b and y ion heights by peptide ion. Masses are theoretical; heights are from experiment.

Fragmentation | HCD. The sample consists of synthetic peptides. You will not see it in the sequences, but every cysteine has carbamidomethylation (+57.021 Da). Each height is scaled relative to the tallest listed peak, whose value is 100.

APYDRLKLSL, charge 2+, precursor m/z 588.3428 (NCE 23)
132.102:13 = y1
169.097:12 = b2
219.134:37 = y2
332.218:18 = y3
422.737:19 = b7(2+)
447.187:8 = b4
479.279:100 = b8(2+)
504.298:10 = y8(2+)
522.795:87 = b9(2+)
552.824:79 = y9(2+)
716.373:9 = b6
729.498:15 = y6
844.468:52 = b7
957.552:27 = b8
1007.588:25 = y8

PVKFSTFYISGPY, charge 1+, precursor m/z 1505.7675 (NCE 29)
197.128:5 = b2
279.134:10 = y2
325.223:22 = b3
336.155:8 = y3
423.187:5 = y4
472.292:18 = b4
536.271:4 = y5
559.324:9 = b5
660.372:15 = b6
699.335:5 = y6
807.440:54 = b7
846.403:4 = y7
970.503:79 = b8
1034.483:2 = y9
1083.587:100 = b9
1170.619:49 = b10
1227.641:43 = b11
1309.646:9 = y11
1324.694:4 = b12

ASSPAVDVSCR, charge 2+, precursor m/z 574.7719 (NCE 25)
159.076:2 = b2
246.108:1 = b3
335.150:1 = y2
414.198:2 = b5
422.182:7 = y3
452.221:100 = y8(2+)
495.737:43 = y9(2+)
513.267:3 = b6
521.250:5 = y4
636.277:20 = y5
735.345:13 = y6
806.383:6 = y7
903.435:15 = y8
990.467:3 = y9

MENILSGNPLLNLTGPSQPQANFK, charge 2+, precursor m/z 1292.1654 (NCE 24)
147.113:1 = y1
261.090:2 = b2
294.181:10 = y2
375.133:11 = b3
408.224:14 = y3
479.261:14 = y4
488.217:20 = b4
601.301:15 = b5
607.320:2 = y5
688.333:8 = b6
704.373:100 = y6
745.355:3 = b7
832.431:6 = y7
859.398:25 = b8
862.970:5 = y16(2+)
919.463:2 = y8
919.992:1 = y17(2+)
948.502:1 = y18(2+)
956.451:3 = b9
992.018:3 = y19(2+)
1016.516:35 = y9
1048.560:7 = y20(2+)
1069.535:9 = b10
1073.537:59 = y10
1105.102:2 = y21(2+)
1162.124:2 = y22(2+)
1174.585:41 = y11
1182.619:15 = b11
1287.669:17 = y12
1296.662:8 = b12
1401.712:31 = y13
1409.746:14 = b13
1510.793:9 = b14
1514.796:11 = y14
1567.815:5 = b15
1627.880:1 = y15
1724.933:28 = y16
1751.900:1 = b17
1838.976:3 = y17
1879.958:6 = b18
1895.997:6 = y18
1983.029:6 = y19

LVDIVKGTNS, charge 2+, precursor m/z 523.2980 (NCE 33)
106.050:3 = y1
213.160:39 = b2
220.093:6 = y2
328.187:51 = b3
506.257:59 = y5
605.325:48 = y6
718.409:18 = y7
833.436:100 = y8
932.505:11 = y9

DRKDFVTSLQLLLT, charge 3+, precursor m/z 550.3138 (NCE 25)
120.066:26 = y1
233.150:25 = y2
272.135:1 = b2
381.201:4 = b6(2+)
475.241:1 = b8(2+)
515.257:1 = b4
531.783:4 = b9(2+)
595.812:38 = b10(2+)
652.354:100 = b11(2+)
708.896:89 = b12(2+)
761.394:5 = b6
765.438:16 = b13(2+)
862.442:3 = b7
1062.558:2 = b9
1190.616:2 = b10
1303.700:1 = b11

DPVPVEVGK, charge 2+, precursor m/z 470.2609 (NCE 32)
147.113:3 = y1
204.134:7 = y2
213.087:43 = b2
303.203:17 = y3
312.155:18 = b3
314.687:15 = y6(2+)
432.245:14 = y4
531.314:5 = y5
628.366:100 = y6
727.435:8 = y7

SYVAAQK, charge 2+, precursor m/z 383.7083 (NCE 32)
147.113:22 = y1
251.103:54 = b2
275.171:27 = y2
346.208:51 = y3
350.171:6 = b3
417.246:85 = y4
516.314:100 = y5
679.377:5 = y6

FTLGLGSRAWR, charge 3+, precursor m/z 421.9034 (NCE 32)
175.119:12 = y1
249.123:7 = b2
361.198:1 = y2
366.699:4 = y6(2+)
423.241:6 = y7(2+)
432.235:4 = y3
451.751:52 = y8(2+)
452.256:24 = b9(2+)
508.293:100 = y9(2+)
558.817:59 = y10(2+)
902.495:1 = y8

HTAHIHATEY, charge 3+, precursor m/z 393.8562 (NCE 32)
182.081:95 = y1
224.109:4 = b4(2+)
239.114:32 = b2
280.651:4 = b5(2+)
310.151:31 = b3
349.180:100 = b6(2+)
384.699:41 = b7(2+)
435.222:12 = b8(2+)
447.210:51 = b4
499.744:4 = b9(2+)
560.294:88 = b5
697.353:6 = b6

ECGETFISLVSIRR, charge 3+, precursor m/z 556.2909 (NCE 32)
175.119:7 = y1
290.081:4 = b2
315.706:1 = y5(2+)
347.102:2 = b3
372.248:2 = y6(2+)
415.764:14 = y7(2+)
472.306:17 = y8(2+)
531.336:2 = y4
545.840:28 = y9(2+)
596.364:58 = y10(2+)
630.405:2 = y5
660.885:13 = y11(2+)
689.396:100 = y12(2+)
769.411:7 = y13(2+)
830.521:3 = y7

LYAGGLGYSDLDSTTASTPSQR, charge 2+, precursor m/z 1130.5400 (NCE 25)
175.119:8 = y1
277.155:7 = b2
348.192:8 = b3
462.235:10 = b5
487.262:100 = y4
575.319:27 = b6
588.310:34 = y5
632.340:12 = b7
675.342:55 = y6
746.379:31 = y7
795.404:15 = b8
847.427:39 = y8
928.437:7 = y18(2+)
948.474:21 = y9
956.948:30 = y19(2+)
992.466:31 = y20(2+)
997.463:16 = b10
1035.506:31 = y10
1110.547:7 = b11
1150.533:47 = y11
1225.573:12 = b12
1263.618:25 = y12
1378.645:28 = y13
1465.677:70 = y14
1628.740:21 = y15
1672.770:6 = b17
1685.761:55 = y16
1798.845:7 = y17